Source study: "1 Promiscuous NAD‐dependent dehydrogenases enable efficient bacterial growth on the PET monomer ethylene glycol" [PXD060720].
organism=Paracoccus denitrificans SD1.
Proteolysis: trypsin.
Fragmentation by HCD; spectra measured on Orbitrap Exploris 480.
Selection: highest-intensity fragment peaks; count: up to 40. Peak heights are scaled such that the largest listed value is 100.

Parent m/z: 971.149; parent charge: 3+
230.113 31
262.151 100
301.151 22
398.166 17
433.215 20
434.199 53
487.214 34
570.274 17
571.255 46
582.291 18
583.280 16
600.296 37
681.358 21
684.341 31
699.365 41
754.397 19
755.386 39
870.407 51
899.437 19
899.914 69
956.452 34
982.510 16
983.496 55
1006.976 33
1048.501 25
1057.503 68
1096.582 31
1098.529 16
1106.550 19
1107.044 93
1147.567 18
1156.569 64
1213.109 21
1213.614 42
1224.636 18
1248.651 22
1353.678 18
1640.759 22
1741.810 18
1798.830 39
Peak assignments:
262.15	y_2 +SR
434.20	y_4 +GN(+0.98)
571.26	y_5 +H
684.34	y_6 +L
755.39	y_7 +A
870.41	y_8 +D
983.50	y_9 +I
1096.58	y_10 +I
1224.64	y_11 +Q
1353.68	y_12 +E
1640.76	y_15 +GDD
1741.81	y_16 +T
1798.83	y_17 +G
899.91	y_17^2+
956.45	y_18^2+ +L
1006.98	y_19^2+ +T
1057.50	y_20^2+ +T
1107.04	y_21^2+ +V
1156.57	y_22^2+ +V
1213.11	y_23^2+ +L
1248.65	y_24^2+ +A
487.21	b_5
600.30	b_6 +L
699.37	b_7 +V
1048.50	y_20-H2O^2+
1098.53	y_21-NH3^2+
1147.57	y_22-H2O^2+
398.17	b_4-H2O
582.29	b_6-H2O
583.28	b_6-NH3
681.36	b_7-H2O
982.51	b_10-H2O
230.11	internal TQ
301.15	internal TQA
1213.61	y_23^2+ iso1
Top hit: GETQALVVTTLGTGDDEQIIDALHGN(+0.98)SR
How sure: 0.98
Modified residues: deamidation on N26; Calculated mass: 2910.4207 Da; Share of listed intensity explained: 93%; Bond coverage: 20 of 27; Protein's organism: Paracoccus denitrificans; Neutral mass: 2910.425 Da; Stretches of unproven order: G1-Q4, G14-D16, G25-N26, S27-R28